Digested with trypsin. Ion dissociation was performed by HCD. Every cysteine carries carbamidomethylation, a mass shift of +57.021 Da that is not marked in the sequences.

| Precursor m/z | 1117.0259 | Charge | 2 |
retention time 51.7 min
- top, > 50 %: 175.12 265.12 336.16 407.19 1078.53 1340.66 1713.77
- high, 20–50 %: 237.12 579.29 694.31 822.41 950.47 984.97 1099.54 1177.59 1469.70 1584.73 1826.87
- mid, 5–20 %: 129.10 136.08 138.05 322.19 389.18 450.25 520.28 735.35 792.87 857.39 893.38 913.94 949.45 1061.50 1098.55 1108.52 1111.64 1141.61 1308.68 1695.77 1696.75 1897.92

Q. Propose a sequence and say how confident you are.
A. TYAAIEDEYVQQKDEQFR
Estimated probability: 99%

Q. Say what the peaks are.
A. {"136.08": "Imm-Y", "175.12": "y1", "237.12": "a2", "265.12": "b2", "322.19": "y2", "336.16": "b3", "389.18": "b4-H2O", "407.19": "b4", "450.25": "y3", "520.28": "b5", "579.29": "y4", "694.31": "y5", "735.35": "y11²⁺", "792.87": "y12²⁺", "822.41": "y6", "857.39": "y13²⁺", "893.38": "b8", "913.94": "y14²⁺", "949.45": "y15²⁺", "950.47": "y7", "984.97": "y16²⁺", "1061.50": "y8-NH3", "1078.53": "y8", "1108.52": "prec-NH3²⁺", "1177.59": "y9", "1340.66": "y10", "1469.70": "y11", "1584.73": "y12", "1695.77": "y13-H2O", "1696.75": "y13-NH3", "1713.77": "y13", "1826.87": "y14", "1897.92": "y15"}

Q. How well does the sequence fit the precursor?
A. Error +1.7 ppm vs. calculated m/z 1117.0240.